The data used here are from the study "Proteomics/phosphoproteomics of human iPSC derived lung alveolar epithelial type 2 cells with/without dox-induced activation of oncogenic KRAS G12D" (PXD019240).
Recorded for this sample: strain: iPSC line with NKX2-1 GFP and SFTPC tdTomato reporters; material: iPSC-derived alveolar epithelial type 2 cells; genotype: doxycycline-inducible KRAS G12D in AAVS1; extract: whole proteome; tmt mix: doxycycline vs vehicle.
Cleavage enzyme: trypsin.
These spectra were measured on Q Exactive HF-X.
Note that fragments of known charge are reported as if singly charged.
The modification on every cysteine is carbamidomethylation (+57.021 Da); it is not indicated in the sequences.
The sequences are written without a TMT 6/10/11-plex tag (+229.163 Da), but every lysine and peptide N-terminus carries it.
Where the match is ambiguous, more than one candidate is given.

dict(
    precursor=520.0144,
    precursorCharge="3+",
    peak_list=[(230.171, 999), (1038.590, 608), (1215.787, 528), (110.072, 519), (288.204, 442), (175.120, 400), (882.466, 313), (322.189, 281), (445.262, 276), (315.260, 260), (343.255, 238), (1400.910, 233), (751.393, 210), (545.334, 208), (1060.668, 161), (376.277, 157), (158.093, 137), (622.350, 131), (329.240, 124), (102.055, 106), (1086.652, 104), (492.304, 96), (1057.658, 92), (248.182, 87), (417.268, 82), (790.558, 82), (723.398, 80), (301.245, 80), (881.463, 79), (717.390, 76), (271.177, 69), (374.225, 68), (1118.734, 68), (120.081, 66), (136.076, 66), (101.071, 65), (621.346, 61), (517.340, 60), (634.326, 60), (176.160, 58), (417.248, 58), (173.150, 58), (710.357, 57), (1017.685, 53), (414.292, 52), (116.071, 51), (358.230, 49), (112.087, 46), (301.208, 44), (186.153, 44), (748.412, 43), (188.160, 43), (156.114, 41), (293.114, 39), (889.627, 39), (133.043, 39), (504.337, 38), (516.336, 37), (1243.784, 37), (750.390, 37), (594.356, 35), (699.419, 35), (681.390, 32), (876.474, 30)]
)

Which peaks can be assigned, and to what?
376.277 = y_1 +K | 790.558 = y_3 +GK | 889.627 = y_4 +V | 1017.685 = y_5 +Q | 1118.734 = y_6 +T | 1215.787 = y_7 +P | 343.255 = b_1 +I | 315.260 = a_1 | 101.071 = imm. Q | 230.171 = intact tag

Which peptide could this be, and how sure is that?
IPTQVGKK
P(correct): 99%

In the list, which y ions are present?
y1, y3, y4, y5, y6 and y7.

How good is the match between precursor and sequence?
That is an error of -0.6 ppm, since the calculated m/z is 520.0147.